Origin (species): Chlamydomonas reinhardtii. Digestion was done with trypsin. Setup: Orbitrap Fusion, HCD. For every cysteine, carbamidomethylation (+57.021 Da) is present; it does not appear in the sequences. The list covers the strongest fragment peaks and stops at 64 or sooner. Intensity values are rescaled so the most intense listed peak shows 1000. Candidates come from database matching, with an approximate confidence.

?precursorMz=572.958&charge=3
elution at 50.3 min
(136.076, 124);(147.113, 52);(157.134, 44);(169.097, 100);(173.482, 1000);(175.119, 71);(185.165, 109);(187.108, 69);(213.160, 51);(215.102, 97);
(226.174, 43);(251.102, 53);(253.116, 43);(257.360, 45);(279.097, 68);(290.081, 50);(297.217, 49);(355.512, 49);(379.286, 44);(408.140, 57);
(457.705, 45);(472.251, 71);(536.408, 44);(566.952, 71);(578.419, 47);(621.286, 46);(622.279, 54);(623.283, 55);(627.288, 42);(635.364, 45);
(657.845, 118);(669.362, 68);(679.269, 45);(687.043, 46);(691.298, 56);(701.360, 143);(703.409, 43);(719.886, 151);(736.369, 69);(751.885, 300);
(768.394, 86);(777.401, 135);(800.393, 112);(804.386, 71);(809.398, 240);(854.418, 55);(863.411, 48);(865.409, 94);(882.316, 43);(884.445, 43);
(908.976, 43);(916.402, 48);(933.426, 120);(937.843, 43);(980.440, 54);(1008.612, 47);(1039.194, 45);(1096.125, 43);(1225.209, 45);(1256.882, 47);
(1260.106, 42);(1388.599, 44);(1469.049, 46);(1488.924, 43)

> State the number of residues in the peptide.
15 residues long.

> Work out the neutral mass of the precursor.
By the relation M = (m/z − 1.00728) × 3, M is 1715.852 Da.

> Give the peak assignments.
[(175.119, "y1 +R"), (472.251, "y4 +EAP"), (657.845, "y11²⁺"), (701.360, "y12²⁺ +S"), (751.885, "y13²⁺ +T"), (809.398, "y14²⁺ +D"), (215.102, "b2 +VD"), (884.445, "b8"), (669.362, "y6-NH3"), (719.886, "y13-CH4SO²⁺"), (777.401, "y14-CH4SO²⁺"), (800.393, "y14-H2O²⁺"), (187.108, "a2"), (566.952, "prec-H2O³⁺")]

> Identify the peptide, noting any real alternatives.
- VDTSERPVM(ox)LTEAPR (0.99)

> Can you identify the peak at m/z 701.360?
Ion: y12²⁺. m/z: 701.360. Corresponds to the last 12 residues (SERPVMLTEAPR), charge 2+.